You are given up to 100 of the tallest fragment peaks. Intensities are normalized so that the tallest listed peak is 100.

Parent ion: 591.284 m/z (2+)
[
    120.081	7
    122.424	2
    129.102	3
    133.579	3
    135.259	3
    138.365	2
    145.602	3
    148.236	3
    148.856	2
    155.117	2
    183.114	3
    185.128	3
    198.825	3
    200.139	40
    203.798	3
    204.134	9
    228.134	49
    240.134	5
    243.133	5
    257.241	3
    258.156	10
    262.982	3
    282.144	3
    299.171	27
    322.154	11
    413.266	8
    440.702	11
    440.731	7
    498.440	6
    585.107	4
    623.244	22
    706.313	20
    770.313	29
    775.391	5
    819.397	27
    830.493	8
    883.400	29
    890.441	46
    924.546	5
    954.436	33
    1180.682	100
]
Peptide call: NLALFEGDM[Oxidation]R
Estimated confidence: very high
Formula: C50H80N14O17S
Theoretical neutral mass: 1180.5547 Da
Bonds covered: 5 of 9
Protein match: DNA-directed RNA polymerase subunit beta'' (rpoC2, P56764)
Species: Arabidopsis thaliana
Order taken from the database: N1-L2, E6-D8, M9-R10
Labelled peaks: 120.08 immonium F | 185.13 int LA | 200.14 a2 | 228.13 b2 | 258.16 y2-CH4SO | 282.14 b3-NH3 | 299.17 b3 | 322.15 y2 | 623.24 y5 | 706.31 y6-CH4SO | 770.31 y6 | 819.40 y7-CH4SO | 883.40 y7 | 890.44 y8-CH4SO | 954.44 y8

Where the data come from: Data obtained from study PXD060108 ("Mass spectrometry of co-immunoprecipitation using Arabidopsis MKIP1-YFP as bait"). Derived from Arabidopsis thaliana. Sample conditions: strain: Col-0; extract: anti-YFP co-immunoprecipitate. The digest was prepared with trypsin. MS used: Q Exactive. These are deconvoluted peaks, so an ion of higher charge, the precursor included, can appear at its 1+ m/z.